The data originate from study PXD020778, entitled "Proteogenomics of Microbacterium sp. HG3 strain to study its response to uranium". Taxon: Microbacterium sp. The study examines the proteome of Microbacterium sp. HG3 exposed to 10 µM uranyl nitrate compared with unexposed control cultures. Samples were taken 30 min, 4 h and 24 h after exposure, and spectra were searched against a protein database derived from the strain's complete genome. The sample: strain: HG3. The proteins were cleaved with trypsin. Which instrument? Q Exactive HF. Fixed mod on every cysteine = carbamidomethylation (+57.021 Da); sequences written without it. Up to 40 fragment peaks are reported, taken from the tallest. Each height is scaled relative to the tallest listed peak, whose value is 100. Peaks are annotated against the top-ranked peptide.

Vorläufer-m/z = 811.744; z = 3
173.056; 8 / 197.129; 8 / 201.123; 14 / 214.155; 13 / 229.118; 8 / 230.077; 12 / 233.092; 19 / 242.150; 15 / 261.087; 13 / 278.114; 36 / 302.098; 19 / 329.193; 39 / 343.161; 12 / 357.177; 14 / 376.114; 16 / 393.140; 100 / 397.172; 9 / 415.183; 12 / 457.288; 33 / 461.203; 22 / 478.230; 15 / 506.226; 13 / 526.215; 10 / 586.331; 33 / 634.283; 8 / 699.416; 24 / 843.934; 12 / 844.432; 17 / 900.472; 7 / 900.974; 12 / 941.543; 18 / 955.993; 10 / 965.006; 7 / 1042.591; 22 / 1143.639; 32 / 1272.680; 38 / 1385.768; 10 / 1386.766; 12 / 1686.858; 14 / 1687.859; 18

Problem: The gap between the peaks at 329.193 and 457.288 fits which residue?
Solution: A gap of 128.095 fits lysine (K), residue mass 128.095.

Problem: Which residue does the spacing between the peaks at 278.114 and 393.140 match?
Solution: The residue matching the gap of 115.026 is aspartate (D), residue mass 115.027.

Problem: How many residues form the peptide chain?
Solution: It has 21 residues.

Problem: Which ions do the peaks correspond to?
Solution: 173.056 (internal-GD); 201.123 (internal-DI-CO); 214.155 (internal-IQ-CO); 229.118 (internal-DI); 230.077 (internal-ND); 242.150 (internal-IQ); 261.087 (b2-NH3+); 278.114 (b2+); 302.098 (internal-GDE); 329.193 (y3+); 343.161 (internal-NDI); 357.177 (internal-DIQ); 376.114 (b3-NH3+); 393.140 (b3+); 415.183 (internal-IGDE); 457.288 (y4+); 478.230 (a4+); 506.226 (b4+); 586.331 (y5+); 634.283 (b5+); 699.416 (y6+); 843.934 (y15++); 844.432 (y15++ isotope); 900.472 (y16++); 900.974 (y16++ isotope); 941.543 (y8+); 955.993 (y17-NH3++); 1042.591 (y9+); 1143.639 (y10+); 1272.680 (y11+); 1385.768 (y12+); 1386.766 (y12+ isotope); 1686.858 (y15+); 1687.859 (y15+ isotope)

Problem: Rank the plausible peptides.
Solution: YNDIQIGDEIETTELIEKPRG
Posterior probability: 99%

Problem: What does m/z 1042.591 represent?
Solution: The signal at m/z 1042.591 corresponds to y9+, namely the last 9 residues (TELIEKPRG), charge 1+.